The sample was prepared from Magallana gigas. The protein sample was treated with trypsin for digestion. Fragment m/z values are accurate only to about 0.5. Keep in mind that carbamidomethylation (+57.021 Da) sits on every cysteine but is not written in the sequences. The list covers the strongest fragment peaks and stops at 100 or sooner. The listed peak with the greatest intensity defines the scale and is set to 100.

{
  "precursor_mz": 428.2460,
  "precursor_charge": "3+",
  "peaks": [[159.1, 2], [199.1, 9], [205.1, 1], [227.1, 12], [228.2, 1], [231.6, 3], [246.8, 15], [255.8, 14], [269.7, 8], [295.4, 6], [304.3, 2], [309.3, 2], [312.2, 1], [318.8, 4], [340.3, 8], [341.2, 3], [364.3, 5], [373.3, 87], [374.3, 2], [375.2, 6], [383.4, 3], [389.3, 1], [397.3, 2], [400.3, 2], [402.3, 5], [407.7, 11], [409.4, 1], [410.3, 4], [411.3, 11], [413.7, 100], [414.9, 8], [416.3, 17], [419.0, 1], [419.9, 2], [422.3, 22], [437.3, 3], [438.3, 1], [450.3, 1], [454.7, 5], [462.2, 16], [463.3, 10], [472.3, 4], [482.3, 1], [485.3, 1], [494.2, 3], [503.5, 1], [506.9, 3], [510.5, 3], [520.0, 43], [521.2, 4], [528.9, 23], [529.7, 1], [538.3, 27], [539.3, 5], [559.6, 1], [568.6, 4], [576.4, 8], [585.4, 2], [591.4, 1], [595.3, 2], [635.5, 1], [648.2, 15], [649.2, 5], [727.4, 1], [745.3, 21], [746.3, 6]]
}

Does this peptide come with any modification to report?
No, none to report.

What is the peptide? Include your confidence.
LLLPTPWSPMK
Estimated confidence: confident

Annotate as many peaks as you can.
375.2 -> y3, 462.2 -> y4, 231.6 -> y4^2, 648.2 -> y5, 745.3 -> y6, 373.3 -> y6^2, 472.3 -> y8^2, 528.9 -> y9^2, 585.4 -> y10^2, 227.1 -> b2, 340.3 -> b3, 437.3 -> b4, 538.3 -> b5, 269.7 -> b5^2, 411.3 -> b7^2, 454.7 -> b8^2, 520.0 -> y9-18^2, 309.3 -> b6-18^2, 402.3 -> b7-18^2, 494.2 -> b9-18^2, 199.1 -> a2, 422.3 -> parent-18^3, 438.3 -> b4 iso1, 539.3 -> b5 iso1, 649.2 -> y5 iso1, 746.3 -> y6 iso1